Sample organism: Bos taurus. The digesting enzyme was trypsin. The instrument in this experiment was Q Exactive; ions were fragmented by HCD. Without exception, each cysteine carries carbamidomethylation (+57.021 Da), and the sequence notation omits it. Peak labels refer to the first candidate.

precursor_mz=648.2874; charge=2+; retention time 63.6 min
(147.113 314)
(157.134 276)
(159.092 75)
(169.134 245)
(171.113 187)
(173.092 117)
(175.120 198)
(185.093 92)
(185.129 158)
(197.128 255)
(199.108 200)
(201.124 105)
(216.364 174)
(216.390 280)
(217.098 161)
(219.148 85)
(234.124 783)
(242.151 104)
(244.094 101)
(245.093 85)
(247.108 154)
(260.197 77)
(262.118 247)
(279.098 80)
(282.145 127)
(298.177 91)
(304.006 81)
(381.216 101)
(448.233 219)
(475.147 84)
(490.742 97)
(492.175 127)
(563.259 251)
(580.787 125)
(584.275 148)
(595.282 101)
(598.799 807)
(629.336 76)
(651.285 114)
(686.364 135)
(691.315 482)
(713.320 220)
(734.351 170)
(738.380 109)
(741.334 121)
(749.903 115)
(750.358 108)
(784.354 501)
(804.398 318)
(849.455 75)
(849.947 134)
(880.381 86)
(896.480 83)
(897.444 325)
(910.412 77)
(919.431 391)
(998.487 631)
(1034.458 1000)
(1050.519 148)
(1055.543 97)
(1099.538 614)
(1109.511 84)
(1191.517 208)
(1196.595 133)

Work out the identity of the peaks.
[(175.120, "y1 +R"), (448.233, "y3 +SW"), (563.259, "y4 +D"), (691.315, "y5 +Q"), (804.398, "y6 +I"), (919.431, "y7 +D"), (1034.458, "y8 +D"), (262.118, "b2 +NF"), (492.175, "b4 +DD"), (245.093, "b2-17"), (475.147, "b4-17"), (234.124, "a2"), (159.092, "imm W")]

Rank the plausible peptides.
NFDDIQDSWR - 99%

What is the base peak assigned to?
The peak at m/z 1034.458 comes from y8, that is, the last 8 residues (DDIQDSWR), charge 1+.

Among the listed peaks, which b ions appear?
b2 and b4.

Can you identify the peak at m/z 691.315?
mz=691.315; ion=y5; description=the last 5 residues (QDSWR), charge 1+

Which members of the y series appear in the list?
y1, y3, y4, y5, y6, y7 and y8.